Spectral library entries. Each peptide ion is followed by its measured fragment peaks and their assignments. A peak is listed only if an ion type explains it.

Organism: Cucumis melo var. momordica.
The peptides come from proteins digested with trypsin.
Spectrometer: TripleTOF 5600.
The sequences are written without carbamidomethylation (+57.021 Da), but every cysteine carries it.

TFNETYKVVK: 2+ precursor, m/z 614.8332
102.054	4	E immonium
120.081	21	F immonium
129.102	17	y1-H2O
130.086	5	y1-NH3
136.076	9	Y immonium
147.112	22	y1
221.129	45	a2
244.094	5	NE internal
246.178	6	y2
249.125	15	b2
292.165	3	YK internal
363.169	4	b3
490.773	9	y8++
492.214	3	b4
593.267	3	b5
636.412	4	y5
737.458	18	y6
738.300	3	b6-H2O
756.324	3	b6
848.499	3	y7-H2O
866.488	22	y7
884.413	5	b7
962.534	5	y8-H2O
963.521	8	y8-NH3
965.478	4	b8-H2O
980.536	67	y8
983.481	14	b8
1065.526	4	b9-NH3
1082.560	8	b9
1110.594	1	y9-NH3
1127.615	8	y9
1228.656	100	parent
How sure: 0.99